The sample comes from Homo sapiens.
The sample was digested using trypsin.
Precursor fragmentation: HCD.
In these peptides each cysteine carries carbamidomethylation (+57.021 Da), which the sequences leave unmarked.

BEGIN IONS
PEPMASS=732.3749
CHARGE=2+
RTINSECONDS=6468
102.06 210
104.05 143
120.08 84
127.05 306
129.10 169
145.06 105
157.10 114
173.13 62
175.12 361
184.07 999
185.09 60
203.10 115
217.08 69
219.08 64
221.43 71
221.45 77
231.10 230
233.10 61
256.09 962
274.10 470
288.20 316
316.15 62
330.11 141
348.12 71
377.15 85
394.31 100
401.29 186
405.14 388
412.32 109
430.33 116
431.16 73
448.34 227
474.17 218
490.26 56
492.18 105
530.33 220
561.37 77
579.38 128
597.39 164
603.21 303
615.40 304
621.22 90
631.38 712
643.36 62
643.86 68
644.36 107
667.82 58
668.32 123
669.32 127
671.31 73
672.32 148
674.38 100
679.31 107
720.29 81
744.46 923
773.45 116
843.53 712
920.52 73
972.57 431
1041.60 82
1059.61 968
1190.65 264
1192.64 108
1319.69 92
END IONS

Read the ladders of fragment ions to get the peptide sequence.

The precursor m/z of 732.3749 at charge 2+ translates to a neutral mass of 1462.735 Da.

y ladder as read from the C-terminus, with water plus a proton (19.018) as the base:
y1 175.12: +156.10 = R
y2 288.20: +113.08 = L/I
y3 401.29: +113.09 = L/I
y4 530.33: +129.04 = E
y5 631.38: +101.05 = T
y6 744.46: +113.08 = L/I
y7 843.53: +99.07 = V
y8 972.57: +129.04 = E
y9 1059.61: +87.04 = S
y10 1190.65: +131.04 = M
y11 1319.69: +129.04 = E
Beyond the last y ion, up to the whole peptide (MH+): 144.05 = a gap that could be G + S

Starting from a proton (1.007), the b series reads from the N-terminus:
b(n) 145.06: +144.05 = a gap that could be G + S
b(n) 274.10: +129.04 = E
b(n) 405.14: +131.04 = M
b(n) 492.18: +87.04 = S
b(n) 621.22: +129.04 = E
b(n) 720.29: +99.07 = V

Together the steps give [gap 144.05]EMSEVLTELLR, with each open stretch written as its mass. Read L as L or I.

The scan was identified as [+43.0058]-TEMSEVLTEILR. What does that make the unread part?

144.05 = [+43.0058]-T (calculated 144.053)
The peptide's calculated mass is 1462.734 Da.

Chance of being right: 0.99
Labelled peaks: {"175.12": "y1", "288.20": "y2", "401.29": "y3", "530.33": "y4", "631.38": "y5", "744.46": "y6", "843.53": "y7", "972.57": "y8", "1059.61": "y9", "1190.65": "y10", "1319.69": "y11", "145.06": "b1", "274.10": "b2", "405.14": "b3", "492.18": "b4", "621.22": "b5", "720.29": "b6", "1041.60": "y9-H2O", "256.09": "b2-H2O", "474.17": "b4-H2O", "603.21": "b5-H2O", "377.15": "a3", "203.10": "internal TE-CO", "217.08": "internal SE", "219.08": "internal MS", "231.10": "internal TE", "316.15": "internal SEV", "330.11": "internal EMS-H2O", "348.12": "internal EMS", "102.06": "imm E", "104.05": "imm M"}